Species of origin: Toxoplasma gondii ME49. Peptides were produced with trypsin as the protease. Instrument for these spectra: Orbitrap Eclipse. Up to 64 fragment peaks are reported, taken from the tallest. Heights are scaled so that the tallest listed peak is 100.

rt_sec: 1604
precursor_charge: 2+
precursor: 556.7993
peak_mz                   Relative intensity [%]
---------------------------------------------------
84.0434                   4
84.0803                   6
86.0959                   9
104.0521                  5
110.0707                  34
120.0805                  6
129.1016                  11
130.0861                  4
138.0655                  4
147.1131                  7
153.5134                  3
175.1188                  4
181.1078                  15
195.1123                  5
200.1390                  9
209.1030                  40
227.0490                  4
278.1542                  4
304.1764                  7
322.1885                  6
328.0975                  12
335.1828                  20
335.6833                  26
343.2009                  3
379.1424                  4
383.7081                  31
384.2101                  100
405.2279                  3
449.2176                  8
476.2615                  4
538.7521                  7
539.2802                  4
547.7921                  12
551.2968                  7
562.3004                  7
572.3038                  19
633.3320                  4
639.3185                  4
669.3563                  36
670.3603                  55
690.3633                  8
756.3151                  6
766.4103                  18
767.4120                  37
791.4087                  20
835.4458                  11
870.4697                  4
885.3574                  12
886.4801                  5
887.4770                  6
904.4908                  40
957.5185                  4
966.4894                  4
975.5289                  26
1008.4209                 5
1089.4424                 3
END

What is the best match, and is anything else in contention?
HALTGALGNMK - 99%

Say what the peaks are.
84.0803 (Imm-K-NH3), 86.0959 (Imm-L/I), 104.0521 (Imm-M), 110.0707 (Imm-H), 129.1016 (y(1)-H2O), 130.0861 (y(1)-NH3), 147.1131 (y(1)), 181.1078 (a(2)), 209.1030 (b(2)), 278.1542 (y(2)), 304.1764 (b(3)-H2O), 322.1885 (b(3)), 343.2009 (internal ALTG), 405.2279 (b(4)-H2O), 449.2176 (y(4)), 547.7921 (p-H2O²⁺), 551.2968 (b(6)), 562.3004 (y(5)), 633.3320 (y(6)), 690.3633 (y(7)), 791.4087 (y(8)), 835.4458 (b(9)), 886.4801 (y(9)-H2O), 887.4770 (y(9)-NH3), 904.4908 (y(9)), 957.5185 (y(10)-H2O), 966.4894 (b(10)), 975.5289 (y(10))

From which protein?
Calcium-dependent protein kinase 1 (CDPK3, A0A125YQG4), residues 347 to 357.